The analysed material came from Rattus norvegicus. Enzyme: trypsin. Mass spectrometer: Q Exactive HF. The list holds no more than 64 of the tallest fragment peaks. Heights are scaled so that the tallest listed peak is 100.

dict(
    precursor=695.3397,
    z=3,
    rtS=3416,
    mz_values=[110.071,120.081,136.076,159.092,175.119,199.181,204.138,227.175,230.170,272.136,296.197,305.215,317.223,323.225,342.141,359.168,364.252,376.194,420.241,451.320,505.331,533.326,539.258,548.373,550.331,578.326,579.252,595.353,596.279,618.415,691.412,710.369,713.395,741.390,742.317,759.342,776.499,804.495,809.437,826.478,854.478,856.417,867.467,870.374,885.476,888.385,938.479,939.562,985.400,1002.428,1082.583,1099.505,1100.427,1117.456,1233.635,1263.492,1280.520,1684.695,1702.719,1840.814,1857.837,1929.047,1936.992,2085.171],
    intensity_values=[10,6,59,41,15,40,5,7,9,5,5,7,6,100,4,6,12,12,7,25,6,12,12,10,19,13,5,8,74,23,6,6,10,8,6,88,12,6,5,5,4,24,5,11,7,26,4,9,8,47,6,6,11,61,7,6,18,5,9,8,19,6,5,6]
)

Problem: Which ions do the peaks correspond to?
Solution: 175.119 -> y1, 376.194 -> y3, 539.258 -> y4, 596.279 -> y5, 759.342 -> y6, 888.385 -> y7, 1002.428 -> y8, 1117.456 -> y9, 1280.520 -> y10, 618.415 -> b3, 804.495 -> b4, 1082.583 -> b6, 272.136 -> y2-NH3, 359.168 -> y3-NH3, 579.252 -> y5-NH3, 742.317 -> y6-NH3, 870.374 -> y7-H2O, 985.400 -> y8-NH3, 1100.427 -> y9-NH3, 1263.492 -> y10-NH3, 776.499 -> a4, 136.076 -> immonium Y, 159.092 -> immonium W, 305.215 -> whole tag

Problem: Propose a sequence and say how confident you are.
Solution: [TMTpro]-LISWYDNEYGYSNR
Certainty: 98%

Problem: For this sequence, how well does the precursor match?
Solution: Calc. m/z 695.3397, error +0.1 ppm.

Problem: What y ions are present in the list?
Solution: y1, y3, y4, y5, y6, y7, y8, y9 and y10.